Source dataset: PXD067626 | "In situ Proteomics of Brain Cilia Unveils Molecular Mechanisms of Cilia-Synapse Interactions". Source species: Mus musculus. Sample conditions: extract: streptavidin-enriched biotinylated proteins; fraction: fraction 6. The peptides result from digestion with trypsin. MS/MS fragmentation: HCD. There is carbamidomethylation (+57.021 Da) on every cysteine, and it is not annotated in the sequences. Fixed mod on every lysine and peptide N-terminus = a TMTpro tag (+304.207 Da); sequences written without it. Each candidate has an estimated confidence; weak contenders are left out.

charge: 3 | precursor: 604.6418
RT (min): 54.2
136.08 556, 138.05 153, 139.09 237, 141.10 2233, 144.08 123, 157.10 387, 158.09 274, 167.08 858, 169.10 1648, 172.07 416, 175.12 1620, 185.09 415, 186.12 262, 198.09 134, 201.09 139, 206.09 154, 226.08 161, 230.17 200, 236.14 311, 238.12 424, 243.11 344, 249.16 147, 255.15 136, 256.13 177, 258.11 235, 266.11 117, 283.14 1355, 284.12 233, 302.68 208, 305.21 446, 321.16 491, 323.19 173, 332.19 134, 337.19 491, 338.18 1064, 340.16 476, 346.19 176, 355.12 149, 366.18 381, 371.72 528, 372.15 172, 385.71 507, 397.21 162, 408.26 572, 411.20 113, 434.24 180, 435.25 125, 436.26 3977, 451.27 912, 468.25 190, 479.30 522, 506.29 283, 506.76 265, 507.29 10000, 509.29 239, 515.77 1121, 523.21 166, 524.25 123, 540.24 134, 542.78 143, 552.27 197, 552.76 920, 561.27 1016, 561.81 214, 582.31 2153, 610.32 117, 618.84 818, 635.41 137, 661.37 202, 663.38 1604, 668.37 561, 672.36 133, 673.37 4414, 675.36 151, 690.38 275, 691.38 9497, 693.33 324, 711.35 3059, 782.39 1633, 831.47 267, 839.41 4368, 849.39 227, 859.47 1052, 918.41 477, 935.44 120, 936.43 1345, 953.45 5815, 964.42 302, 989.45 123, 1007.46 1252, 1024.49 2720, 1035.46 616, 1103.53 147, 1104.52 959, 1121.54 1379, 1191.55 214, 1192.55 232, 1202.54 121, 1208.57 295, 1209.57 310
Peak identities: immonium Y at 136.08, internal-AP-CO at 141.10, internal-NG-CO at 144.08, internal-PS-CO at 157.10, y1-NH3+ at 158.09, internal-PS-H2O at 167.08, internal-AP at 169.10, internal-NG at 172.07, y1+ at 175.12, internal-PS at 185.09, internal-AE at 201.09, internal-APS-H2O at 238.12, internal-ANG at 243.11, internal-APS at 256.13, internal-GAE at 258.11, y4-NH3++ at 283.14, intact tag at 305.21, y2-NH3+ at 321.16, y2+ at 338.18, internal-PANG at 340.16, internal-NGAE at 372.15, a1+ at 408.26, y7-H2O++ at 411.20, y3-NH3+ at 434.24, b1+ at 436.26, y3+ at 451.27, a2+ at 479.30, b2+ at 507.29, internal-PSPANG at 524.25, internal-PANGAE at 540.24, y10-H2O++ at 552.27, y10-NH3++ at 552.76, y10++ at 561.27, y4+ at 582.31, a4+ at 663.38, b4-H2O+ at 673.37, b4+ at 691.38, y5-H2O+ at 693.33, y5+ at 711.35, y6+ at 782.39, a6+ at 831.47, y7+ at 839.41, b6+ at 859.47, y8-H2O+ at 935.44, y8-NH3+ at 936.43, y8+ at 953.45, y9-NH3+ at 1007.46, y9+ at 1024.49, y10-H2O+ at 1103.53, y10-NH3+ at 1104.52, y10+ at 1121.54, y11-NH3+ at 1191.55, y11-NH3+ 13C at 1192.55, y11+ at 1208.57, y11+ 13C at 1209.57
Possible peptides:
1. MAPSPANGAEMLYR	99%
Bonds covered: 13 of 13
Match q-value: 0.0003
Protein's organism: Mus musculus
Cleavage: one end was not made by the enzyme
Stretches of unproven order: none